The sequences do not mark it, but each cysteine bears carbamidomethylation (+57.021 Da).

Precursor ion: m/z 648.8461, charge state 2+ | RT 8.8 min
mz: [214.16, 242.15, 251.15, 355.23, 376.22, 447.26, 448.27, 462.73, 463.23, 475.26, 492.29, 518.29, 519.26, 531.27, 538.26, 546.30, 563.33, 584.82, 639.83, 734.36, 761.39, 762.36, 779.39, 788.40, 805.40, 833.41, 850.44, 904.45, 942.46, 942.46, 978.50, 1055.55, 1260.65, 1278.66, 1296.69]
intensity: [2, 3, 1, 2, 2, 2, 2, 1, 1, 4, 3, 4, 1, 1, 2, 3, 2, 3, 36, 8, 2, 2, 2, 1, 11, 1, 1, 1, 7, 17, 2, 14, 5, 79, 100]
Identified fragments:
1296.69  precursor
639.83  precursor-H2O^2
942.46  y10
1055.55  y11
805.40  y9
734.36  y8
518.29  y6
475.26  b4-NH3
242.15  b2
546.30  b5-NH3
584.82  y12^2
492.29  b4
563.33  b5
355.23  b3
762.36  b7-NH3
214.16  a2
376.22  y4
978.50  b10
761.39  b7-H2O
779.39  b7
447.26  y5
531.27  b11-H2O^2
519.26  y11-H2O^2
251.15  internal LH
463.23  y10-NH3^2
462.73  y10-H2O^2
833.41  b8-NH3
850.44  b8
904.45  b9-NH3
Peptide call: QILHATDAAGTAK
Assignment confidence: 0.99
Lower-ranked matches: none close
Mods: none
Formula: C55H93N17O19
Theoretical neutral mass: 1295.6834 Da
Backbone bonds with an ion: 9 of 12
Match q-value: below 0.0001
Protein: UBA/THIF-type NAD/FAD binding protein (Amuc_0522, B2UNZ0)
Species: Akkermansia muciniphila
Order not fixed by the main ion series: T6-D7, T11-K13

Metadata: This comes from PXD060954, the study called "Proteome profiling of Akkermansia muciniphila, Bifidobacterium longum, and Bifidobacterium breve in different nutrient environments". The sample originates from Akkermansia muciniphila ATCC BAA-835. Sample conditions: strain: ATCC BAA-835; treatment: monoculture; medium: BHI base medium; material: cell pellet; time: 24 h. Proteins were subjected to digestion with trypsin. The spectra were recorded on timsTOF Pro.